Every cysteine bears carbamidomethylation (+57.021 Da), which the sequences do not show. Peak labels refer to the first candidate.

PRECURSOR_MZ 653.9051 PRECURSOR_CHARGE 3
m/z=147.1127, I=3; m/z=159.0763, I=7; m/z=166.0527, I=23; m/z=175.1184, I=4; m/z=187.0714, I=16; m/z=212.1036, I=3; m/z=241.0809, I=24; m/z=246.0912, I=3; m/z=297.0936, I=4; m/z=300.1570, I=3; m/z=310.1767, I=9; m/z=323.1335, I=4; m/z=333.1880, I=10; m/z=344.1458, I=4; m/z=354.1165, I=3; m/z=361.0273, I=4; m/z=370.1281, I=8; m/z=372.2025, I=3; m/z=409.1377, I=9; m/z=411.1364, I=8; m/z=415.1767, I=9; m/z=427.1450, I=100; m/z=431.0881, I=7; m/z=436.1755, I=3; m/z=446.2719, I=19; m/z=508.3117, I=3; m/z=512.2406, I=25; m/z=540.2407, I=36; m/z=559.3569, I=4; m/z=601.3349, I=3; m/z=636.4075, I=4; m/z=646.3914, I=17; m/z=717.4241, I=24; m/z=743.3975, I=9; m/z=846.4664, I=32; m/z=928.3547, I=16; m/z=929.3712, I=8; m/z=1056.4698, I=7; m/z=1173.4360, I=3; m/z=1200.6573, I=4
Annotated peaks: y1 +M[+15.9949] 166.0527, y2 +M 297.0936, y3 +G 354.1165, y4 +G 411.1364, b10 928.3547, b13 +MGG 1173.4360, b3-18 323.1335
Ranked matches:
  EPNPMGGMGGMGGMGGMGGMM[+15.9949]: highly likely, 85%
  EPNPMGGMGGMGGMGGMGGM[+15.9949]M: less likely, 5%
Elemental formula: C74H122N22O26S7 | Precursor mass error: -0.6 ppm | Explained intensity: 13% | Backbone bonds with an ion: 6 of 20 | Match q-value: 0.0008 | From protein: Heat shock protein 60 (LOC113503680, A0A7E5WLA2) | Position in protein: 552-572 | Protein's organism: Trichoplusia ni | Precursor neutral mass: 1958.693 Da | Stretches of unproven order: E1-G10, M11-G13, M14-M17

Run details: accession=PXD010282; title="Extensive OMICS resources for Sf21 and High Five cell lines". Species in the dataset: Spodoptera frugiperda and Trichoplusia ni. Conditions of this sample: strain: High Five; material: cells; extract: tryptic peptides, high pH reversed-phase prefractionated; method: MaxQuant Andromeda peak list, HCD FTMS. Protein digestion was performed with trypsin. Charge deconvolution was applied to those fragments whose charge was readable.